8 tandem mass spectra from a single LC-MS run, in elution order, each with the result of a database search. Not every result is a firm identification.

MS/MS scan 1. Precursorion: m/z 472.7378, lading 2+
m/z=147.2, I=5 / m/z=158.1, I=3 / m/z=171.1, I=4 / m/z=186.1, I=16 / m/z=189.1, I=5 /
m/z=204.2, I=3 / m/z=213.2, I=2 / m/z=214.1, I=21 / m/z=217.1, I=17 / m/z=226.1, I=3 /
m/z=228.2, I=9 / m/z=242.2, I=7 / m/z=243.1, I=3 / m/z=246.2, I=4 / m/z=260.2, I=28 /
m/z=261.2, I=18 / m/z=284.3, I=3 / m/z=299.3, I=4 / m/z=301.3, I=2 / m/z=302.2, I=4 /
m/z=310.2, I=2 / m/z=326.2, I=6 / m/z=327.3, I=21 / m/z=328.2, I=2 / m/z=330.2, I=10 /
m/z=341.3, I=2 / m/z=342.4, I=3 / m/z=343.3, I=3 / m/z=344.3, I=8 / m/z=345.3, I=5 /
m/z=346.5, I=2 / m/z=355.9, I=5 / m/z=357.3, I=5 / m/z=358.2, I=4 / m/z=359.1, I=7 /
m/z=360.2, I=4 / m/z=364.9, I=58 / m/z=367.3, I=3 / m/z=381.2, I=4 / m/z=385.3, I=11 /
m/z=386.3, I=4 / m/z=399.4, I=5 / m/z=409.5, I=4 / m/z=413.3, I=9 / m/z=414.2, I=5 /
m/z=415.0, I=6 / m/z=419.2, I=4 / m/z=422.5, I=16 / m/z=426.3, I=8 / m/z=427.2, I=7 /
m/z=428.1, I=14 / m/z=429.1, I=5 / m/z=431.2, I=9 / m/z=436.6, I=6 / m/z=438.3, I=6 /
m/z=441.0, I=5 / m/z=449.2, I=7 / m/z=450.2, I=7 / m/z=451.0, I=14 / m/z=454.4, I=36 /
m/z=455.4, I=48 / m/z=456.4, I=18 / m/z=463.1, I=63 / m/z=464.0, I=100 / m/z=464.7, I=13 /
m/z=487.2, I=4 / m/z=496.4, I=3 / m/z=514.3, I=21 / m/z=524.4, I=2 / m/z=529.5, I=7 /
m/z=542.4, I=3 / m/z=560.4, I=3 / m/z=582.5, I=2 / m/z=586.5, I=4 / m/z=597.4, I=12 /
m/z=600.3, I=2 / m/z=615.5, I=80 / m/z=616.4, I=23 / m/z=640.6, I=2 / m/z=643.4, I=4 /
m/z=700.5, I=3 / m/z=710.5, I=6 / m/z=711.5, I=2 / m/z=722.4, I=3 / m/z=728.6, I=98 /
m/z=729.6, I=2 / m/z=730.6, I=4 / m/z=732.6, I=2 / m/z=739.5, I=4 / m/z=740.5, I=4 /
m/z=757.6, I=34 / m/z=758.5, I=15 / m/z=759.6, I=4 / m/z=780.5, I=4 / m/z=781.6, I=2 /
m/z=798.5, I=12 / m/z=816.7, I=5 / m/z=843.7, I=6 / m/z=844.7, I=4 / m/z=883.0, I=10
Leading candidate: TDITETHK
Conf.: high
Also possible: -
Chemical formula: C39H65N11O16 | Source protein: Dihydrolipoamide acetyltransferase component of pyruvate dehydrogenase complex (pdhC, A0AAE2JT52) | Peptide ends: one end was not made by the enzyme
Assignments: 147.2 (y1) | 189.1 (a2) | 217.1 (b2) | 284.3 (y2) | 302.2 (a3) | 330.2 (b3) | 364.9 (y6 2+) | 367.3 (y3-H2O) | 385.3 (y3) | 386.3 (y3 isotope) | 413.3 (b4-H2O) | 422.5 (y7 2+) | 431.2 (b4) | 464.0 (parent-H2O 2+) | 496.4 (y4-H2O) | 514.3 (y4) | 542.4 (b5-H2O) | 560.4 (b5) | 597.4 (y5-H2O) | 615.5 (y5) | 616.4 (y5 isotope) | 643.4 (b6-H2O) | 710.5 (y6-H2O) | 728.6 (y6) | 729.6 (y6 isotope) | 780.5 (b7-H2O) | 781.6 (b7-H2O isotope) | 798.5 (b7)

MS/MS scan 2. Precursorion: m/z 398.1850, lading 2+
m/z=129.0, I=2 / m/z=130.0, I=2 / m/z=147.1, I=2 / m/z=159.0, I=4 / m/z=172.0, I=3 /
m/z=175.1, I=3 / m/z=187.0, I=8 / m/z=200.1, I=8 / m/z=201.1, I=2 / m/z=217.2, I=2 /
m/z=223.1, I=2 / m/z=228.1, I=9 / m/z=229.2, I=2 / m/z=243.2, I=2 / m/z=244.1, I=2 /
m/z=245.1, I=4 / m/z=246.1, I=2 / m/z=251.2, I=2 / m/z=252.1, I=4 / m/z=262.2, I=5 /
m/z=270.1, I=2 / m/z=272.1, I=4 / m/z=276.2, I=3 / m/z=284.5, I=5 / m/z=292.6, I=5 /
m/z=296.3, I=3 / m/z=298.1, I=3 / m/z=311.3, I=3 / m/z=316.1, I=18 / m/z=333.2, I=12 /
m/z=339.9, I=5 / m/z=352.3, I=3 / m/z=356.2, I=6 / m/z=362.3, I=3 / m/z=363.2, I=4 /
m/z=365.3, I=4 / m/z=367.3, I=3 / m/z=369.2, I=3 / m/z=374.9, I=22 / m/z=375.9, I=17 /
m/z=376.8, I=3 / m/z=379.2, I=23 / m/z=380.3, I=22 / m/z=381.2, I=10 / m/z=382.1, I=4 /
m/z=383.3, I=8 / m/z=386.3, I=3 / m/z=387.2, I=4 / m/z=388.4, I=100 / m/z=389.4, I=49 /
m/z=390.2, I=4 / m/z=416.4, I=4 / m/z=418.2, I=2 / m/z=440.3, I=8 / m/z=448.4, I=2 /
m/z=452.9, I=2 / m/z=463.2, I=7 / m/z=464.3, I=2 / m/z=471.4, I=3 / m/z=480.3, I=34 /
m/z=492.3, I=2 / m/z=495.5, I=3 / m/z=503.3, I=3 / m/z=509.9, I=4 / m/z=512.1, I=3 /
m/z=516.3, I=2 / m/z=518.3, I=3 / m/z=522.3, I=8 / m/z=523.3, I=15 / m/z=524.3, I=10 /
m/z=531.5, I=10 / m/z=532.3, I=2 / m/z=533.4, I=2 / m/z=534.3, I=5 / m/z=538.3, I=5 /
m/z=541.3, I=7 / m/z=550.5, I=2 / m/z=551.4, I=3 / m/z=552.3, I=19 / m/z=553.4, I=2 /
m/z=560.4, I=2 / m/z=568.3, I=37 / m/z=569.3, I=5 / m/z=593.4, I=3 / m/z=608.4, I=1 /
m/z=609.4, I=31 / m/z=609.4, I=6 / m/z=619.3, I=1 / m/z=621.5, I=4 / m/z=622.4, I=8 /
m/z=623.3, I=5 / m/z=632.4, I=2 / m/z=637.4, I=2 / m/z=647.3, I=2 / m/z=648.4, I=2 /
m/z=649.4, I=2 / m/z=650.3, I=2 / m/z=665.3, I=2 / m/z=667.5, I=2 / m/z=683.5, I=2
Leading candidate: DAEFASR
Conf.: fairly high
Also possible: -
Chemical formula: C33H50N10O13 | Source protein: Metallo-beta-lactamase superfamily protein (TS59_0332, A0AAE2EJF7) | Peptide ends: one end was not made by the enzyme
Assignments: 175.1 (y1) | 187.0 (b2) | 244.1 (y2-H2O) | 262.2 (y2) | 298.1 (b3-H2O) | 316.1 (b3) | 333.2 (y3) | 463.2 (b4) | 464.3 (b4 isotope) | 480.3 (y4) | 534.3 (b5) | 609.4 (y5)

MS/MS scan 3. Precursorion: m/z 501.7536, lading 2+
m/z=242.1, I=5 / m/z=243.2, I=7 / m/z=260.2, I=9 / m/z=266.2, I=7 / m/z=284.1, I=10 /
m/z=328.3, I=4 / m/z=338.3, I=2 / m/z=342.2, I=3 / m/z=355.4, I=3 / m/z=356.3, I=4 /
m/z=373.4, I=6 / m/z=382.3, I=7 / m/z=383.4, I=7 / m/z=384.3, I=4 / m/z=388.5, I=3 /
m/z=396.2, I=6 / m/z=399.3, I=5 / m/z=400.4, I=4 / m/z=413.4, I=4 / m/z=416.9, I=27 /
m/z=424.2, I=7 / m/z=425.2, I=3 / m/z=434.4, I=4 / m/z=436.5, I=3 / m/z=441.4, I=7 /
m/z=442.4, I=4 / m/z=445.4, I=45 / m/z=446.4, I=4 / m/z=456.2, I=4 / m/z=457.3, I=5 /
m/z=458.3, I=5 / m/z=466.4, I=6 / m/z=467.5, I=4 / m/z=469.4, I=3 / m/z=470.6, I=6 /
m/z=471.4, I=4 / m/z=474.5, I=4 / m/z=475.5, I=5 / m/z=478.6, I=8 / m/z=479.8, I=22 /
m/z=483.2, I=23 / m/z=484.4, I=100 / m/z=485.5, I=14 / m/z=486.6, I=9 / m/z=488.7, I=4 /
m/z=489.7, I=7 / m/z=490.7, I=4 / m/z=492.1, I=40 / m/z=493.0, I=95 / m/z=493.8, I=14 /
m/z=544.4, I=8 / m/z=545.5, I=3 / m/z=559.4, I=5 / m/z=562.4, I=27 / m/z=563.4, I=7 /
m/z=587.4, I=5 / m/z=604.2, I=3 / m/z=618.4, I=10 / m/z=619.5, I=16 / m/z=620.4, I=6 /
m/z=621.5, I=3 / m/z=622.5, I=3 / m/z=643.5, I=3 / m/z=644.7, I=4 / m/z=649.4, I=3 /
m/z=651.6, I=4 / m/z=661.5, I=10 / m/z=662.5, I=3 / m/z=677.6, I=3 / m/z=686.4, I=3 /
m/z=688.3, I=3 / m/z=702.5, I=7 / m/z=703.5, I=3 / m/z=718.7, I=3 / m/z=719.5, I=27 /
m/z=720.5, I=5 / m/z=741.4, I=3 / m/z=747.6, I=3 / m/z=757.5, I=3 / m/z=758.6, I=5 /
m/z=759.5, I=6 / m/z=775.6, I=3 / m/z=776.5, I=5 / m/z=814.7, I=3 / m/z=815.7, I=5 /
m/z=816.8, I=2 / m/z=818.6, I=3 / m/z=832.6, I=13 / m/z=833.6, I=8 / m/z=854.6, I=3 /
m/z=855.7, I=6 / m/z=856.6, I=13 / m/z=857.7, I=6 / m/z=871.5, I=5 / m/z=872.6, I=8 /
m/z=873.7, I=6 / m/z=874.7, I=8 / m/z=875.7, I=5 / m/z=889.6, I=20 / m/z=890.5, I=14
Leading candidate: IGGNVYDHK
Conf.: high
Also possible: -
Chemical formula: C44H67N13O14 | Peptide ends: one end was not made by the enzyme
Assignments: 284.1 (y2) | 342.2 (b4) | 382.3 (y3-NH3) | 399.3 (y3) | 416.9 (y7 2+) | 441.4 (b5) | 445.4 (y8 2+) | 493.0 (parent-H2O 2+) | 544.4 (y4-H2O) | 562.4 (y4) | 563.4 (y4 isotope) | 587.4 (b6-NH3) | 661.5 (y5) | 662.5 (y5 isotope) | 702.5 (b7-NH3) | 703.5 (b7-NH3 isotope) | 719.5 (b7) | 720.5 (b7 isotope) | 757.5 (y6-H2O) | 775.6 (y6) | 832.6 (y7) | 833.6 (y7 isotope) | 856.6 (b8) | 857.7 (b8 isotope) | 871.5 (y8-H2O) | 889.6 (y8) | 890.5 (y8 isotope)

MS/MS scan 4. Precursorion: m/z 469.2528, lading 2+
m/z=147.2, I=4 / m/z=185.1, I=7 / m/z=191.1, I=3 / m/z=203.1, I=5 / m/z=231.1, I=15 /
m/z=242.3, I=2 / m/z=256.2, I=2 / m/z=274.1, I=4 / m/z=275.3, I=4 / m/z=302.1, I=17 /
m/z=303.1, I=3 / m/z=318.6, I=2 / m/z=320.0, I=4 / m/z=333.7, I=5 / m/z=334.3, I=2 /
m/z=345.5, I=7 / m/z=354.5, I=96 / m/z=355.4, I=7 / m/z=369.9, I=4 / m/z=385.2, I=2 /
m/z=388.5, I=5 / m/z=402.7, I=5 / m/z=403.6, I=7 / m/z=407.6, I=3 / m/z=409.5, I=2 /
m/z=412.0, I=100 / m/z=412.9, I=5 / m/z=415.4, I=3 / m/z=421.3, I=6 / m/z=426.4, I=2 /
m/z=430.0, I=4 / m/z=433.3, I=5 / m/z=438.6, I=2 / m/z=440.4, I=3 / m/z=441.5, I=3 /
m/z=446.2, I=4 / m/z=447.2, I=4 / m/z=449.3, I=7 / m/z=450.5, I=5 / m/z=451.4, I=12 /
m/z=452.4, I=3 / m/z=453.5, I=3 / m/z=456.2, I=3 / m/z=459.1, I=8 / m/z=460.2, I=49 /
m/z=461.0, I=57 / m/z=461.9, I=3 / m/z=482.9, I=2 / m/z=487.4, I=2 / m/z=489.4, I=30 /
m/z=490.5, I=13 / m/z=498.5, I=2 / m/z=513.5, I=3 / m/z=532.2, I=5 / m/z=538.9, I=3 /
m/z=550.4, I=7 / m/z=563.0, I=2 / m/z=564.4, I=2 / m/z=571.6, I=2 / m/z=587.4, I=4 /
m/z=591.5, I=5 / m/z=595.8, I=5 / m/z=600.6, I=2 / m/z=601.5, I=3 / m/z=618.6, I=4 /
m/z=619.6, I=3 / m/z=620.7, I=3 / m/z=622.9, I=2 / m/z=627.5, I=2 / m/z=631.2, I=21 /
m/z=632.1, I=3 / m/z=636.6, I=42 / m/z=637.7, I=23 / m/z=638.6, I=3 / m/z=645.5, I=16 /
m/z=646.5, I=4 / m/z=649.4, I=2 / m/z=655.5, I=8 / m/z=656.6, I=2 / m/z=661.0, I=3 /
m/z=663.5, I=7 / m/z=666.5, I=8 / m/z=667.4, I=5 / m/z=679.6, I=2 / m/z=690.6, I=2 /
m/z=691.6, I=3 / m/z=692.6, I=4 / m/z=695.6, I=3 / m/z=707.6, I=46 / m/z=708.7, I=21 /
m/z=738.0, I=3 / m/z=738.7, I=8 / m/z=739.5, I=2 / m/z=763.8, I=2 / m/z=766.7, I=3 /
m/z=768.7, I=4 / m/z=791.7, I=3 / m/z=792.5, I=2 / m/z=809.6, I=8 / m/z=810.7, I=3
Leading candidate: DDAFTIKK
Conf.: high
Also possible: -
Chemical formula: C42H68N10O14 | Source protein: Glyceraldehyde-3-phosphate dehydrogenase (gap, A0AAE2EJ88) | Peptide ends: one end was not made by the enzyme
Assignments: 147.2 (y1) | 231.1 (b2) | 275.3 (y2) | 302.1 (b3) | 354.5 (y6 2+) | 388.5 (y3) | 412.0 (y7 2+) | 449.3 (b4) | 460.2 (parent-H2O 2+) | 489.4 (y4) | 490.5 (y4 isotope) | 550.4 (b5) | 618.6 (y5-H2O) | 636.6 (y5) | 637.7 (y5 isotope) | 645.5 (b6-H2O) | 646.5 (b6-H2O isotope) | 663.5 (b6) | 707.6 (y6) | 708.7 (y6 isotope) | 791.7 (b7)

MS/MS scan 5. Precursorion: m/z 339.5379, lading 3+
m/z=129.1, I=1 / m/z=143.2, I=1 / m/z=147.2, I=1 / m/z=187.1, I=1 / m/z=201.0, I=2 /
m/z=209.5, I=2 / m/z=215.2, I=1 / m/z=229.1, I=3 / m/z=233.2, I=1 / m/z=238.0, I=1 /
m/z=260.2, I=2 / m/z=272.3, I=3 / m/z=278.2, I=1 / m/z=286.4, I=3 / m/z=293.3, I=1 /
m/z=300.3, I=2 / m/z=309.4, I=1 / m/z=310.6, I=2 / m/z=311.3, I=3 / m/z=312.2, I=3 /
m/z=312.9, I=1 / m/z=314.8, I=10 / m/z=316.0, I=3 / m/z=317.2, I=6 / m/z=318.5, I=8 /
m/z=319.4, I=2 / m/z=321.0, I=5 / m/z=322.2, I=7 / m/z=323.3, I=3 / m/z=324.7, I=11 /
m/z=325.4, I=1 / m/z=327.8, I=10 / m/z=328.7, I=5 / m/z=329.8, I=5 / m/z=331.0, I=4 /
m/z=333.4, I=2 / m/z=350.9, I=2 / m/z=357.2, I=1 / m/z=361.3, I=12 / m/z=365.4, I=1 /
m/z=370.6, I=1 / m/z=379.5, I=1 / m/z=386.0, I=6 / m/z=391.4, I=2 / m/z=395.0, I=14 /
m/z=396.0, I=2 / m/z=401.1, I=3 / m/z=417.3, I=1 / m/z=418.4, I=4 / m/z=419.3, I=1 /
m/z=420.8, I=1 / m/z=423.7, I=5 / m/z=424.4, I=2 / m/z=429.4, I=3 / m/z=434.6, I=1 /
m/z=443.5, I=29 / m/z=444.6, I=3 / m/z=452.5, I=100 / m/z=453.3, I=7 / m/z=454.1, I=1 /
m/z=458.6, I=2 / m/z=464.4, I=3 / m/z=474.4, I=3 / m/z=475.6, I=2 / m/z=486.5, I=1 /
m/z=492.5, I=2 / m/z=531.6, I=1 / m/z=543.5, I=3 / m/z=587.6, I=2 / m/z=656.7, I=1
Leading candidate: ADVSGIILTK
Conf.: low
Also possible: -
Assignments: 361.3 (y3) | 474.4 (y4)

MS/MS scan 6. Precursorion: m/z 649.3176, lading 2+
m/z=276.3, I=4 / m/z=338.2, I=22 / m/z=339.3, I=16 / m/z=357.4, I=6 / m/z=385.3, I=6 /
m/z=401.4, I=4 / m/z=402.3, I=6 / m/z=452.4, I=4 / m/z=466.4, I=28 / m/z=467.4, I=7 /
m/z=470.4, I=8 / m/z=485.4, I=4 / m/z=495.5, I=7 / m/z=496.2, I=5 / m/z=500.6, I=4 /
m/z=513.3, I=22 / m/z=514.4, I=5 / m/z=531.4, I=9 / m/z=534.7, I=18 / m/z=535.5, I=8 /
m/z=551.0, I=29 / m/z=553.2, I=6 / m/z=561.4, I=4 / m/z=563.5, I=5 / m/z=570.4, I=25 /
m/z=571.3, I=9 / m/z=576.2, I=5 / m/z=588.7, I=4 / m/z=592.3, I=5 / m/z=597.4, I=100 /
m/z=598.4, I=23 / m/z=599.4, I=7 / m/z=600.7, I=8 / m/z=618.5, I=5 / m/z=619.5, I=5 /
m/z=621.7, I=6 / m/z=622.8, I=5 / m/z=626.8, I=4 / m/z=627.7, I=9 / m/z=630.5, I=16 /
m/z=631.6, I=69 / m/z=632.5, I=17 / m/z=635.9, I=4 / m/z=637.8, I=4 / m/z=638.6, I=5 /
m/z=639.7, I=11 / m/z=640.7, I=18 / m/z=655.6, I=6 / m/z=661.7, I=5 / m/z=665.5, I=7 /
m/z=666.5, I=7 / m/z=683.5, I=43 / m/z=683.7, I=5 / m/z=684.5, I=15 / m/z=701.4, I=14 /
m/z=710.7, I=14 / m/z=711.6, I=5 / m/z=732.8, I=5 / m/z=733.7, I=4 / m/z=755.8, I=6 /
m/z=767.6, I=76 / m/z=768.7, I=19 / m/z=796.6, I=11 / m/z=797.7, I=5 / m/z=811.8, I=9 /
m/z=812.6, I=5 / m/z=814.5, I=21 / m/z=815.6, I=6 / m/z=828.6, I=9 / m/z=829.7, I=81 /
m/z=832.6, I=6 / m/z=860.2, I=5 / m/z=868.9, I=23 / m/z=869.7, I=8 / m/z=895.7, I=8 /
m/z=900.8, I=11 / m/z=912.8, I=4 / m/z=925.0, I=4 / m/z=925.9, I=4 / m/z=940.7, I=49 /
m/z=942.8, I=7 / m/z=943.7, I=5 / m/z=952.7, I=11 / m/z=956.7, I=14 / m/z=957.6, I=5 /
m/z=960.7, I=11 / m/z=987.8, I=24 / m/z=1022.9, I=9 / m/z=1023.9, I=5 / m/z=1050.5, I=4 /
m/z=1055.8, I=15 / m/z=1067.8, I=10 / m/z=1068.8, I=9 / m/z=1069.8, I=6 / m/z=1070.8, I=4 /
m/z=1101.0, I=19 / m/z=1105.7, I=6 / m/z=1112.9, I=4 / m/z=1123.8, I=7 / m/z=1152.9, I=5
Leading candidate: NNLQTQNFYR
Conf.: fairly high
Also possible: -
Chemical formula: C56H84N18O18 | Source protein: Peptidyl-tRNA hydrolase (pth, Q6MS28) | Peptide ends: one end was not made by the enzyme
Assignments: 338.2 (y2) | 485.4 (y3) | 553.2 (b5-H2O) | 828.6 (y6)

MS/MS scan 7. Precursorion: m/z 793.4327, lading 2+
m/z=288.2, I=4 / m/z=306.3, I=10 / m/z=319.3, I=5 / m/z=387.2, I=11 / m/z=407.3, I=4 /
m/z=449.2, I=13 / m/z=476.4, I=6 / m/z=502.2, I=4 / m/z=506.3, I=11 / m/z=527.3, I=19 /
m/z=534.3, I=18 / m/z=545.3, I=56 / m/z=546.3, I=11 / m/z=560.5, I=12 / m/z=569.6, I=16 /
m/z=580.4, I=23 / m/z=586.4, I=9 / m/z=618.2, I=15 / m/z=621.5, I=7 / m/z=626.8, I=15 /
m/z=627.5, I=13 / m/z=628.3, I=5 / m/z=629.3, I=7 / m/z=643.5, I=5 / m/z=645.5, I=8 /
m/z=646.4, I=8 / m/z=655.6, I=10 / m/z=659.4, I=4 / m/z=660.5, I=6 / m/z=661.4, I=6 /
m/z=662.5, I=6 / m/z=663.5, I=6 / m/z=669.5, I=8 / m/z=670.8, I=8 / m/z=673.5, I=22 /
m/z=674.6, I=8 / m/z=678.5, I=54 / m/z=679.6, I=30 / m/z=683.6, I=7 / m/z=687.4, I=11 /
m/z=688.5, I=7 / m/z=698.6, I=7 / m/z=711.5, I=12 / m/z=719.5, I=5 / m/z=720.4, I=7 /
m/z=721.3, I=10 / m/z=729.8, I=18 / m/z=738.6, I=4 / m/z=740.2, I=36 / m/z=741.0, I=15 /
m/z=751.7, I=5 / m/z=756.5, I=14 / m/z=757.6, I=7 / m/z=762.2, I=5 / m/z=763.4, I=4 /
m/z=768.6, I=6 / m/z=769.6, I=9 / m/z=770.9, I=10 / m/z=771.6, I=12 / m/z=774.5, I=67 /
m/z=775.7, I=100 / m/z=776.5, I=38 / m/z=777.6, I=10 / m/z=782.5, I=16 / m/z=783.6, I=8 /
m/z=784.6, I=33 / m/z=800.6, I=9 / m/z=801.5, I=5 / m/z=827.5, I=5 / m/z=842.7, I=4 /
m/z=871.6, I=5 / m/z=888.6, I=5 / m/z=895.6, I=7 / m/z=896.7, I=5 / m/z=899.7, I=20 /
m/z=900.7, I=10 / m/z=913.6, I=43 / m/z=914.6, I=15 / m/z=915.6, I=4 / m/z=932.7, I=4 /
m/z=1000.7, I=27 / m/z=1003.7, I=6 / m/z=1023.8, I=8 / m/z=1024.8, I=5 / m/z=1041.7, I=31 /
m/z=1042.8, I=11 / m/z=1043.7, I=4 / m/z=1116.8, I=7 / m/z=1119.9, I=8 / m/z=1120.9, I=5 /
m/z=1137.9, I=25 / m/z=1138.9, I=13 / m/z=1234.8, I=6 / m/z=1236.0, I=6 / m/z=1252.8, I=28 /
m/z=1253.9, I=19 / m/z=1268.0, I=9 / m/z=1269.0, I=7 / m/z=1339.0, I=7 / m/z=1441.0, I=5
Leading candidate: (cam)-YIDHTLLKPEATK
Conf.: medium
Also possible: -
Assignments: 306.3 (a2) | 319.3 (y3) | 449.2 (b3) | 527.3 (y5-H2O) | 545.3 (y5) | 546.3 (y5 isotope) | 569.6 (y10 2+) | 586.4 (b4) | 659.4 (a5) | 669.5 (b5-H2O) | 673.5 (y6) | 674.6 (y6 isotope) | 683.6 (y12 2+) | 687.4 (b5) | 768.6 (y7-H2O) | 782.5 (b6-H2O) | 783.6 (b6-H2O isotope) | 784.6 (parent-H2O 2+) | 800.6 (b6) | 801.5 (b6 isotope) | 895.6 (b7-H2O) | 899.7 (y8) | 900.7 (y8 isotope) | 913.6 (b7) | 914.6 (b7 isotope) | 1000.7 (y9) | 1041.7 (b8) | 1042.8 (b8 isotope) | 1137.9 (y10) | 1138.9 (y10 isotope) | 1234.8 (y11-H2O) | 1252.8 (y11) | 1253.9 (y11 isotope) | 1339.0 (b11)

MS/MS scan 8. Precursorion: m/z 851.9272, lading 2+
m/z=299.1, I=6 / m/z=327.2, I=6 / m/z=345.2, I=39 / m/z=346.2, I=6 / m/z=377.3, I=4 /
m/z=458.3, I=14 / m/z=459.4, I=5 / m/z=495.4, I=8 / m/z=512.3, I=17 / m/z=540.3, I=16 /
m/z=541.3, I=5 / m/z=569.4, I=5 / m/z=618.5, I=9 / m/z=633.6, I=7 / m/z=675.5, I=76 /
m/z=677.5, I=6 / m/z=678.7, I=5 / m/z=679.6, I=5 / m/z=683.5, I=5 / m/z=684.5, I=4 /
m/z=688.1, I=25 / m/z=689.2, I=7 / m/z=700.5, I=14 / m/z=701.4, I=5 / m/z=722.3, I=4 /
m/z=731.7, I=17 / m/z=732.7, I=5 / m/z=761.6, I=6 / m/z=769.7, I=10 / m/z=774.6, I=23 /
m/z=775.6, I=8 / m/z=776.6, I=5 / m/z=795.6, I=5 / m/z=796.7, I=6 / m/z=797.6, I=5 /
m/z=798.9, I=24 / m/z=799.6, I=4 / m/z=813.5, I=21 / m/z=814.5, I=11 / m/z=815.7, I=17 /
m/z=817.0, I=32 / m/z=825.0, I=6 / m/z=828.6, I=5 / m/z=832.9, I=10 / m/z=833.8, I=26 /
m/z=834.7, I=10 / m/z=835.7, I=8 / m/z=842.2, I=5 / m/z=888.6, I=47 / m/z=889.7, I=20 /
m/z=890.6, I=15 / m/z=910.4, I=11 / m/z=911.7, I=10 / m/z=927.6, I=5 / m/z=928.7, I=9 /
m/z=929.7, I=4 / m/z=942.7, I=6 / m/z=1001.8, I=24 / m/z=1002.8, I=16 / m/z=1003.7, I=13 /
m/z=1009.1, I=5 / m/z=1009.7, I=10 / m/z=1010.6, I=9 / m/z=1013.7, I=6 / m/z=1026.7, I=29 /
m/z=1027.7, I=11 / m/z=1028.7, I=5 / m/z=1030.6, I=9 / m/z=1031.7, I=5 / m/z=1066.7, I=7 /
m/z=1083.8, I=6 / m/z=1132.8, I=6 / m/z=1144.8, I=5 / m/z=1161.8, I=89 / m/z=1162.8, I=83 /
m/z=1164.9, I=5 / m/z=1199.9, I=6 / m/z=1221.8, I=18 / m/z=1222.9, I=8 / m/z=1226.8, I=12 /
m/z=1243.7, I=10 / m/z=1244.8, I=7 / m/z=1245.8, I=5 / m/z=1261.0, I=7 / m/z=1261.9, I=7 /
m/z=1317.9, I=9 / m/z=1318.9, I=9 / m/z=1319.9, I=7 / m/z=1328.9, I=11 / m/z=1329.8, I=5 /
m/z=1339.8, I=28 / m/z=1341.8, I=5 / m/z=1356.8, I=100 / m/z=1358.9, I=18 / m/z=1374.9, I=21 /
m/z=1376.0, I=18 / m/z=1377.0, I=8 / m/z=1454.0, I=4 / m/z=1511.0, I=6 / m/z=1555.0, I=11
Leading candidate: (cam)-SLEALELEQEESIR
Conf.: very low
Also possible: -
Assignments: 458.3 (b4) | 459.4 (b4 isotope) | 700.5 (b6) | 701.4 (b6 isotope) | 761.6 (y6) | 813.5 (b7) | 814.5 (b7 isotope)

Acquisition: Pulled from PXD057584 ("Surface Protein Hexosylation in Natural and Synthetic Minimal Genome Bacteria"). Species in the dataset: Mycoplasmoides genitalium G37 and Mycoplasma mycoides subsp. capri str. GM12. Sample details: strain: JCVI-Syn3A; material: membrane-enriched cell fraction; genotype: synthetic minimal genome; medium: SP4 medium with 3 mg/mL maltose; time: stationary phase; extract: trypsin/Lys-C digest, C18 cleanup. For digestion, trypsin was used. Data acquired on LTQ Orbitrap Velos Pro. Fragment masses are of low resolution, good to about 0.5 m/z.